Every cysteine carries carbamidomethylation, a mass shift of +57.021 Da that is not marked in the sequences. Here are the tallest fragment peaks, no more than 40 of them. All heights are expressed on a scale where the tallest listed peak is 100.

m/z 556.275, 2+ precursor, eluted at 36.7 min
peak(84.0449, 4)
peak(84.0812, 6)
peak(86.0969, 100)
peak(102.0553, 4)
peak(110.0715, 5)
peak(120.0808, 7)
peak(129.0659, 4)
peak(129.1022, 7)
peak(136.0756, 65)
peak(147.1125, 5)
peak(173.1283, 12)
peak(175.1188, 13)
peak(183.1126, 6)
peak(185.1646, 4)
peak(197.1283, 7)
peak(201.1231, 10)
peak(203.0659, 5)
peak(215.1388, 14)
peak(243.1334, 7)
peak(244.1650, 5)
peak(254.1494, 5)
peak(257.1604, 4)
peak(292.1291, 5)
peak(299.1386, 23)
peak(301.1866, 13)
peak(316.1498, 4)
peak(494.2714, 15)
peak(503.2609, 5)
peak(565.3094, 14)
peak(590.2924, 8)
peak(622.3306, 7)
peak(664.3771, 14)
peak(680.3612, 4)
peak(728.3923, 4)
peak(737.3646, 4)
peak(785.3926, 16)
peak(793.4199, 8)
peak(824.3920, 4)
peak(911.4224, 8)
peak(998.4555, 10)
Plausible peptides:
1. ISSSFSW[Oxidation]GPK - 90%
Modifications: oxidation on W7
Elemental formula: C51H74N12O16
Matched intensity: 45%
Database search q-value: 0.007
Protein's organism: Ovis aries
Observed mass: 1110.535 Da
Peak labels: 86.0969 -> imm L/I, 301.1866 -> y3, 173.1283 -> a2, 998.4555 -> y9, 201.1231 -> b2, 590.2924 -> y5, 911.4224 -> y8, 129.1022 -> y1-18, 120.0808 -> imm F, 84.0812 -> imm K-17, 183.1126 -> b2-18, 503.2609 -> y4, 147.1125 -> y1, 244.1650 -> y2, 824.3920 -> y7, 737.3646 -> y6

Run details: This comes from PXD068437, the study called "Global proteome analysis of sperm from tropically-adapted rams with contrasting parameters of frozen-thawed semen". The sample originates from Ovis aries. Sample conditions: strain: hair sheep. Protein digestion was performed with trypsin. The peptides were measured on Q Exactive Plus.